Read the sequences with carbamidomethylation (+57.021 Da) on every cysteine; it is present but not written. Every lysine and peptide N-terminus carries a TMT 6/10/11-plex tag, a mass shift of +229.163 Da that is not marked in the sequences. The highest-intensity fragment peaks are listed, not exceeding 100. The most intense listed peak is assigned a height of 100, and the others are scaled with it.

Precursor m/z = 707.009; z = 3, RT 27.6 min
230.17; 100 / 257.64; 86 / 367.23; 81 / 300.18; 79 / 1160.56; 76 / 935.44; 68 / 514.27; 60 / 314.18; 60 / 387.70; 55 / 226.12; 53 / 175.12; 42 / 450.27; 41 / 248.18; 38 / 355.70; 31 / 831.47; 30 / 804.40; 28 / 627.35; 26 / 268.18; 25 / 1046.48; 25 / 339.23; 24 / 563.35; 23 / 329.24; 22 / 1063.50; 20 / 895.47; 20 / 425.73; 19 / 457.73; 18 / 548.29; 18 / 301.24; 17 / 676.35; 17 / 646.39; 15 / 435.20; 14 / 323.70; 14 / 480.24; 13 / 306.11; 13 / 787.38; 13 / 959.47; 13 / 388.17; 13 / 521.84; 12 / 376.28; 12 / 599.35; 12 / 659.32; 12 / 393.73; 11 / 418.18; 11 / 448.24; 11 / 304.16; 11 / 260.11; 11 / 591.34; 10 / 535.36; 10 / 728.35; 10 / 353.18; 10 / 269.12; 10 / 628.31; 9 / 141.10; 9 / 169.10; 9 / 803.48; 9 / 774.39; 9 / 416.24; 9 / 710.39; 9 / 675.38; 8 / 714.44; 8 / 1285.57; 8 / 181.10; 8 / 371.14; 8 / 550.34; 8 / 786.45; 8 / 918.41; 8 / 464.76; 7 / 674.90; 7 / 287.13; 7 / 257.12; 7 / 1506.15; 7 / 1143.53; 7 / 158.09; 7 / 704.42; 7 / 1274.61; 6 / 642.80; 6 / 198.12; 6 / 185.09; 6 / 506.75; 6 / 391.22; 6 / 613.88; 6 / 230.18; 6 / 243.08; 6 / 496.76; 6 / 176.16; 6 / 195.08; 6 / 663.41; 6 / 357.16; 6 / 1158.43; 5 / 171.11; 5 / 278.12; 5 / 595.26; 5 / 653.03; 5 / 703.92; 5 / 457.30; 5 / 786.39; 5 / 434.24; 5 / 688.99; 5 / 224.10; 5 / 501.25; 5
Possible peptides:
#1 HM(ox)IM(ox)ANPQMQQLMER: 0.99
Modifications: oxidation on M2 and oxidation on M4
Molecular formula: C84[13C]4H148N25[15N]O26S4
Calculated mass: 2118.0045 Da
Cleavages seen: 14 of 14
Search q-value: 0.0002
From protein: Ubiquilin-4 (Ubqln4, D4A3P1)
Protein's organism: Rattus norvegicus
Measured neutral mass: 2118.005 Da
Labelled peaks: [(175.12, "y1"), (304.16, "y2"), (435.20, "y3"), (548.29, "y4"), (676.35, "y5"), (804.40, "y6"), (935.44, "y7"), (1063.50, "y8"), (1160.56, "y9"), (1274.61, "y10"), (367.23, "b1"), (514.27, "b2"), (257.64, "b2++"), (627.35, "b3"), (314.18, "b3++"), (774.39, "b4"), (387.70, "b4++"), (959.47, "b6"), (480.24, "b6++"), (158.09, "y1-NH3"), (287.13, "y2-NH3"), (418.18, "y3-NH3"), (659.32, "y5-NH3"), (786.39, "y6-H2O"), (787.38, "y6-NH3"), (918.41, "y7-NH3"), (1046.48, "y8-NH3"), (1143.53, "y9-NH3"), (450.27, "b2-CH4SO"), (563.35, "b3-CH4SO"), (710.39, "b4-CH4SO"), (895.47, "b6-CH4SO"), (339.23, "a1"), (599.35, "a3"), (198.12, "internal PQ-CO"), (226.12, "internal PQ"), (257.12, "internal QQ"), (260.11, "internal QM"), (357.16, "internal PQM"), (388.17, "internal QMQ"), (501.25, "internal MQQL"), (230.17, "cleaved tag")]

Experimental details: Sample source (organism): Rattus norvegicus. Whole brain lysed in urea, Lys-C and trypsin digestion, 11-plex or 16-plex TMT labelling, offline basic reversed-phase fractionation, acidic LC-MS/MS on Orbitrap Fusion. Sample conditions: material: whole brain. The peptides come from proteins digested with trypsin. Instrument: Orbitrap Fusion; fragmentation: HCD.